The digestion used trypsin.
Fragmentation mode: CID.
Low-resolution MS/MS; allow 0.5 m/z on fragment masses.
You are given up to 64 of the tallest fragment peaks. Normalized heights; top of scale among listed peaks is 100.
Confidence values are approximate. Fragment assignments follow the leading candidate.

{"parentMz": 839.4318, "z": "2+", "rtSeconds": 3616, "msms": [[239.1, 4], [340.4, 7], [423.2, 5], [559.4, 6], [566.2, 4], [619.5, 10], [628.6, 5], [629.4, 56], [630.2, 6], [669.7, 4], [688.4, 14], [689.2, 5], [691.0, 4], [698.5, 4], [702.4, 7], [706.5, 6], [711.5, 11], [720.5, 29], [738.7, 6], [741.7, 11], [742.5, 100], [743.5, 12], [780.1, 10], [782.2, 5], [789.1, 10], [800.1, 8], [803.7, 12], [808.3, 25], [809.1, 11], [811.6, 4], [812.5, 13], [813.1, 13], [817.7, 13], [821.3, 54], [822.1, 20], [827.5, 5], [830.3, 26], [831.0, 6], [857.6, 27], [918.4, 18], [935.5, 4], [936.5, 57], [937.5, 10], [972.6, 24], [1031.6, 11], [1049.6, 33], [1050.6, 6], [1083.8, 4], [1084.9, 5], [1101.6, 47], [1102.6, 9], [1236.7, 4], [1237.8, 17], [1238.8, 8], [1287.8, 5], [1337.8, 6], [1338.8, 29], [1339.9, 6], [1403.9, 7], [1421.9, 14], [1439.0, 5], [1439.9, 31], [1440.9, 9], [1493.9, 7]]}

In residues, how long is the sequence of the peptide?
14 residues in total.

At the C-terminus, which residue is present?
Arginine (R).

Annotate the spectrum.
| m/z | ion |
|---|---|
| 239.1 | b2 |
| 340.4 | b3 |
| 423.2 | b4-H2O |
| 559.4 | b5-H2O |
| 619.5 | y10 2+ |
| 629.4 | y5 |
| 630.2 | y5 M+1 |
| 688.4 | b6-H2O |
| 691.0 | b12 2+ |
| 706.5 | b6 |
| 711.5 | y12-H2O 2+ |
| 720.5 | y12 2+ |
| 742.5 | y6 |
| 743.5 | y6 M+1 |
| 780.1 | y13-H2O 2+ |
| 789.1 | y13 2+ |
| 821.3 | b7 |
| 830.3 | precursor-H2O 2+ |
| 857.6 | y7 |
| 918.4 | b8-H2O |
| 936.5 | b8 |
| 937.5 | b8 M+1 |
| 972.6 | y8 |
| 1031.6 | b9-H2O |
| 1049.6 | b9 |
| 1050.6 | b9 M+1 |
| 1101.6 | y9 |
| 1102.6 | y9 M+1 |
| 1237.8 | y10 |
| 1238.8 | y10 M+1 |
| 1338.8 | y11 |
| 1339.9 | y11 M+1 |
| 1421.9 | y12-H2O |
| 1439.9 | y12 |
| 1440.9 | y12 M+1 |
| 1493.9 | b13 |

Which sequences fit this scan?
THTTK[+8.0142]EDDIPSFIR[+10.0083] (99%)

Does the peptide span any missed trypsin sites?
No missed cleavages.

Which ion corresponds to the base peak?
m/z 742.5 is y6: the last 6 residues (IPSFIR), charge 1+.

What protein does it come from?
Cell division protein FtsZ (ftsZ, P0A031), residues 365 to 378 (other genes whose proteins hold it: 1).